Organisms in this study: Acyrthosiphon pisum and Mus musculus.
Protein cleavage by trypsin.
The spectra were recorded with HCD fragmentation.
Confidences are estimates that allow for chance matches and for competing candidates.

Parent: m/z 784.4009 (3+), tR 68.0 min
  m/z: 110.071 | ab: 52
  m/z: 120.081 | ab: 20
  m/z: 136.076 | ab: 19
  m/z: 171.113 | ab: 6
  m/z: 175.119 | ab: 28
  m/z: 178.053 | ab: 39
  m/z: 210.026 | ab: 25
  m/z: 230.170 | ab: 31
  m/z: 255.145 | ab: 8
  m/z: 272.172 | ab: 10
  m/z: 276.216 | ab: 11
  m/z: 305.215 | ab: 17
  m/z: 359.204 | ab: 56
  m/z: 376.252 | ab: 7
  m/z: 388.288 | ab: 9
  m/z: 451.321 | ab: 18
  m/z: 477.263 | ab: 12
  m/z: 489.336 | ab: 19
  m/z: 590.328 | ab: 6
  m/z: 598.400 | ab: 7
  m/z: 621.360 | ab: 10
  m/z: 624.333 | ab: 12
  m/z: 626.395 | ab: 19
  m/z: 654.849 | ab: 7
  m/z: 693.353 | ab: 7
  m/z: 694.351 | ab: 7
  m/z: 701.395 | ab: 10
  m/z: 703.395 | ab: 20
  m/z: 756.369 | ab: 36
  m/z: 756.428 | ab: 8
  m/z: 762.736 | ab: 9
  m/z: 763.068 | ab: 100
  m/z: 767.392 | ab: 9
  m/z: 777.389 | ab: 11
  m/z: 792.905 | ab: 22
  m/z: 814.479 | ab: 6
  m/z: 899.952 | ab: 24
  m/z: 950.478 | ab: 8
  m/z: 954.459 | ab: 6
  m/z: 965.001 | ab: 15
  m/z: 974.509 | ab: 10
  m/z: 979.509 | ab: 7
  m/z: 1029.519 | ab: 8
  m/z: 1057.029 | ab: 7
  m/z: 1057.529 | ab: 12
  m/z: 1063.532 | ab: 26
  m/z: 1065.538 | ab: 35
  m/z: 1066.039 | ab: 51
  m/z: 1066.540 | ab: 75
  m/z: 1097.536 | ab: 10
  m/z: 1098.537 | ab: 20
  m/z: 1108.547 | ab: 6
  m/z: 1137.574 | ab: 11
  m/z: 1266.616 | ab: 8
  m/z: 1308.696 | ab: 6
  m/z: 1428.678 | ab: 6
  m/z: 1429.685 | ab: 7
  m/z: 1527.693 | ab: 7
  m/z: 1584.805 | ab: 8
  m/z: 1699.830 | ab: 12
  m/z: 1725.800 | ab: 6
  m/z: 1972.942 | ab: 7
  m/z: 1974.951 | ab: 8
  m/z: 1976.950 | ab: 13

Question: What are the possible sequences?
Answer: {"(+304.21)-M(+15.99)TVDFEEC(+57.02)LK(+304.21)DSPR": "99%"}

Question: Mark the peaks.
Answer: 175.12 is y1, 272.17 is y2, 359.20 is y3, 590.33 is y7++, 1308.70 is y8, 654.85 is y8++, 1584.81 is y10, 792.91 is y10++, 1699.83 is y11, 899.95 is y12++, 950.48 is y13++, 767.39 is b4, 255.15 is y2-NH3, 703.40 is b4-CH4SO, 979.51 is b6-CH4SO, 1108.55 is b7-CH4SO, 763.07 is precursor-CH4SO+++, 120.08 is imm(F), 305.22 is intact tag

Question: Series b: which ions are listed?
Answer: b4.

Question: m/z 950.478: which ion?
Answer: The peak at m/z 950.478 belongs to y13++, i.e. the last 13 residues (TVDFEECLKDSPR), charge 2+.

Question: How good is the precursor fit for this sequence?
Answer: The m/z calculates to 784.4004, so the error is +0.6 ppm.